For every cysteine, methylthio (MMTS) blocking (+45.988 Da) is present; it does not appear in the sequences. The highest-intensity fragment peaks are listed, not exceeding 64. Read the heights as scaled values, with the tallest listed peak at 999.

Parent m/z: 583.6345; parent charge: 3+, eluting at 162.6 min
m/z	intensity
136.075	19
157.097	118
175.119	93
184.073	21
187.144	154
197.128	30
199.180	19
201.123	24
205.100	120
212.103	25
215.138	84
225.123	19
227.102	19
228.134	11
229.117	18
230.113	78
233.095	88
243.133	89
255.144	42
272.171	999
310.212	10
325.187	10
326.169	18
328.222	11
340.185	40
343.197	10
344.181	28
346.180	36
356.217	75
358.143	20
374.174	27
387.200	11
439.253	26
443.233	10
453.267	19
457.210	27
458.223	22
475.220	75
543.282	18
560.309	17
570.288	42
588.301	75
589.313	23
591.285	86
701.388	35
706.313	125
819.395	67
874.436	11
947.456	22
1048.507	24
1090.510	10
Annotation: 175.12 y(1); 272.17 y(2); 387.20 y(3); 591.29 y(5); 706.31 y(6); 819.40 y(7); 947.46 y(8); 1048.51 y(9); 233.10 b(2); 346.18 b(3); 475.22 b(4); 588.30 b(5); 701.39 b(6); 255.14 y(2)-NH3; 457.21 b(4)-H2O; 570.29 b(5)-H2O; 205.10 a(2); 560.31 a(5); 187.14 int(IT-CO); 197.13 int(IT-H2O); 201.12 int(LD-CO); 212.10 int(TQ-H2O); 215.14 int(IT); 225.12 int(LE-H2O); 229.12 int(LD); 230.11 int(TQ); 243.13 int(LE); 310.21 int(LIT-H2O); 325.19 int(ITQ-H2O); 328.22 int(LIT); 343.20 int(ITQ); 356.22 int(LEL); 374.17 int(MLE); 458.22 int(TQLD)
Suggested sequence: TMLELITQLDGFDPR (99%)
PTMs: none; Formula: C77H125N19O25S; Monoisotopic mass: 1747.8815 Da; Error: +0.1 ppm; Intensity explained: 86%; Bonds covered: 12 of 14; Taxon: Saccharomyces cerevisiae; Measured neutral mass: 1747.882 Da; Residues the ladder does not order: T1-M2, G11-F12

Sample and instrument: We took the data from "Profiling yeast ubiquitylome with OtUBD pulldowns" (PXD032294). The sample comes from Saccharomyces cerevisiae. Experimental condition: material: whole cell lysate, affinity pulldown eluate; medium: YPD; time: mid-exponential phase. Proteolytic enzyme: trypsin. Run on Q Exactive.